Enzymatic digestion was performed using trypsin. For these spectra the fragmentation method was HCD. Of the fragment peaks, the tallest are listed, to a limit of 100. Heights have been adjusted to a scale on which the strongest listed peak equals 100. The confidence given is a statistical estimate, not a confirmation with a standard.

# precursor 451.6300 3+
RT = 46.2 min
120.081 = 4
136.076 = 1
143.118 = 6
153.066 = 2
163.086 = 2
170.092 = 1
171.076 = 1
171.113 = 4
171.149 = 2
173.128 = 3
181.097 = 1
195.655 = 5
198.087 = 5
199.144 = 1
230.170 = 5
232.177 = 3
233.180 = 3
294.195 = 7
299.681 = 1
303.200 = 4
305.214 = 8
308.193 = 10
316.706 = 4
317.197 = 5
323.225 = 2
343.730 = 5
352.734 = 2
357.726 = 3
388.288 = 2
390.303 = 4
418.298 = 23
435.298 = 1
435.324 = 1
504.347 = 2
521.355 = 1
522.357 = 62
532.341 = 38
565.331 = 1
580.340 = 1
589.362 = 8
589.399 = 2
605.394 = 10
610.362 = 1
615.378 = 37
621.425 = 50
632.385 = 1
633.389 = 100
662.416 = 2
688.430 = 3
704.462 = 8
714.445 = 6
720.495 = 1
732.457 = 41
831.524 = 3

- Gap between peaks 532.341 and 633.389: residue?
  The residue mass of threonine (T) is 101.048, which matches the gap of 101.048.

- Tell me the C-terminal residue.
  Lysine (K)

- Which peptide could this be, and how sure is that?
  (tmtpro)-INTVVAK(tmtpro) (prob. 0.98)

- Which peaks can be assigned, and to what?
  143.118 -> internal VA-CO; 171.113 -> internal VA; 171.149 -> internal VV-CO; 199.144 -> internal VV; 305.214 -> whole tag; 390.303 -> a1; 418.298 -> b1; 504.347 -> a2; 522.357 -> y2; 532.341 -> b2; 605.394 -> a3; 615.378 -> b3-H2O; 621.425 -> y3; 633.389 -> b3; 704.462 -> a4; 714.445 -> b4-H2O; 720.495 -> y4; 732.457 -> b4; 831.524 -> b5